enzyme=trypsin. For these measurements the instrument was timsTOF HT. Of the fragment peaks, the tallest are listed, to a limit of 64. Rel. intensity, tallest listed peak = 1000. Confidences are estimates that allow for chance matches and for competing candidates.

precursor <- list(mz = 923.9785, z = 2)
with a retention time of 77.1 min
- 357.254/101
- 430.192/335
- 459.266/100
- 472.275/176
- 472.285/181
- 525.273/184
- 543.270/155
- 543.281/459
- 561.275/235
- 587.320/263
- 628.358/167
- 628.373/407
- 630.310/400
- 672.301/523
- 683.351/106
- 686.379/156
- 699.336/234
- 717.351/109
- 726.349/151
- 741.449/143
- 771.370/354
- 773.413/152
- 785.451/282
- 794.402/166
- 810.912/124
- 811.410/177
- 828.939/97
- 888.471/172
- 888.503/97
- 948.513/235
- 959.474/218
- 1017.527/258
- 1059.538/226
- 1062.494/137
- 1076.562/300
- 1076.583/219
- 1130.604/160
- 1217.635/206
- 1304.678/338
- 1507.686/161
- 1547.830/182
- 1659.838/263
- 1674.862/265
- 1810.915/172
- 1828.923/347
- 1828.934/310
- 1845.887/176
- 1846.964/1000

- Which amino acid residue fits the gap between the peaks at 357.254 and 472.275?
  The residue mass of aspartate (D) is 115.027, which matches the gap of 115.021.

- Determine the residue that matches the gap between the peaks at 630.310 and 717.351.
  A gap of 87.041 fits serine (S), residue mass 87.032.

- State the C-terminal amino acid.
  K (lysine).

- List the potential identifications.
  {"ATEQLSSLEM(ox)IGVDPLK": "99%"}

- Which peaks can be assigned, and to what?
  357.254  y3
472.275  y4
628.373  y6
741.449  y7
888.471  y8
1017.527  y9
1130.604  y10
1217.635  y11
1304.678  y12
773.413  y14^2
1674.862  y15
430.192  b4
543.281  b5
630.310  b6
717.351  b7
959.474  b9
828.939  y15-H2O^2
525.273  b5-H2O
699.336  b7-H2O

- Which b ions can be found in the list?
  b4, b5, b6, b7 and b9.

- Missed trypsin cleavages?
  No missed sites.

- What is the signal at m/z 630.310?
  The ion at m/z 630.310 is b6, corresponding to the first 6 residues (ATEQLS), charge 1+.

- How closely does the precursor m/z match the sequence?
  A theoretical m/z of 923.9770 puts the error at +1.7 ppm.